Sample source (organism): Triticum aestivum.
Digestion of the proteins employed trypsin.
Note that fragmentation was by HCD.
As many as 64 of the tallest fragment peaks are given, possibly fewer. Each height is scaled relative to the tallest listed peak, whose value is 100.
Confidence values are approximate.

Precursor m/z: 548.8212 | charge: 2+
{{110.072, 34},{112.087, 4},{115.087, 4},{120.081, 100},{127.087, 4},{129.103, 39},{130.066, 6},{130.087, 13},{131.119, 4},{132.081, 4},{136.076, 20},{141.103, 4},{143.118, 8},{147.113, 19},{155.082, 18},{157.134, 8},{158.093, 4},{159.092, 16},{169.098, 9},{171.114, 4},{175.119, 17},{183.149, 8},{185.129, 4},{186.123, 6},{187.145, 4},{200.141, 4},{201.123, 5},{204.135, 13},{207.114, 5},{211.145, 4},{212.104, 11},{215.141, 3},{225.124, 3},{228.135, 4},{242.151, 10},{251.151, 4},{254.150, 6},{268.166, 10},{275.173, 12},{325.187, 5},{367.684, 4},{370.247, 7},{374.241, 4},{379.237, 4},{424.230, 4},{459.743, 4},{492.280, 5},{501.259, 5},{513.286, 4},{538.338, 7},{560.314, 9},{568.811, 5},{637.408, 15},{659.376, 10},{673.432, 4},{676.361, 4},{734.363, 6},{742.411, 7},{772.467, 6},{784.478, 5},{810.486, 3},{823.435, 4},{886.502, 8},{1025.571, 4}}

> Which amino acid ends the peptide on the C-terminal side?
Lysine, symbol K.

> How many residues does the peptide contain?
10 residues in total.

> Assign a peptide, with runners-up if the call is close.
* LPNLVADNIK (99%)

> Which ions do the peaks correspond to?
| m/z | ion |
|---|---|
| 147.113 | y1+ |
| 374.241 | y3+ |
| 659.376 | y6+ |
| 772.467 | y7+ |
| 886.502 | y8+ |
| 492.280 | y9++ |
| 211.145 | b2+ |
| 325.187 | b3+ |
| 129.103 | y1-H2O+ |
| 130.087 | y1-NH3+ |
| 183.149 | a2+ |

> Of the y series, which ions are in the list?
y1, y3, y6, y7, y8 and y9.

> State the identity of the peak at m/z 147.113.
The ion observed at m/z 147.113 is y1+. It represents the last residue (K), charge 1+.

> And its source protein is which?
Chalcone synthase (CFC21_095910, A0A9R1LR29), residues 275 to 284.

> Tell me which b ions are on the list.
b2 and b3.